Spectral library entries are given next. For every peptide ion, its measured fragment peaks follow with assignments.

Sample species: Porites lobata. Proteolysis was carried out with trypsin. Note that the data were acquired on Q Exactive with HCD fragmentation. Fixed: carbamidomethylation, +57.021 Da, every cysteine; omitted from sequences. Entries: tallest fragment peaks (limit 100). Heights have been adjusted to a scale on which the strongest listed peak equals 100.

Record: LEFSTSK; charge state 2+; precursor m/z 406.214
70.066 [8%] / 72.081 [7%] / 74.061 [2%] <immonium T> / 84.045 [2%] <immonium E-H2O> / 84.081 [5%] <immonium K-NH3> /
86.097 [100%] <immonium L/I> / 88.040 [2%] / 97.394 [3%] / 102.055 [7%] <immonium E> / 120.081 [9%] <immonium F> /
129.102 [8%] <y1-H2O+> / 130.086 [4%] <y1-NH3+> / 136.076 [4%] / 147.113 [8%] <y1+> / 175.119 [2%] /
193.097 [2%] / 197.128 [4%] / 201.124 [6%] / 215.139 [36%] <a2+> / 216.134 [2%] <y2-H2O+> /
229.118 [6%] / 233.164 [4%] / 234.145 [8%] <y2+> / 235.640 [2%] / 243.134 [18%] <b2+> /
261.160 [2%] / 291.671 [6%] / 318.144 [1%] / 335.192 [5%] <y3+> / 422.224 [7%] <y4+> /
442.277 [4%] / 456.294 [1%] / 470.272 [4%] / 485.284 [2%] / 551.284 [3%] <y5-H2O+> /
569.293 [21%] <y5+> / 571.319 [2%] / 582.336 [2%] / 680.326 [2%] <y6-H2O+> / 698.337 [5%] <y6+>
Posterior probability: 0.99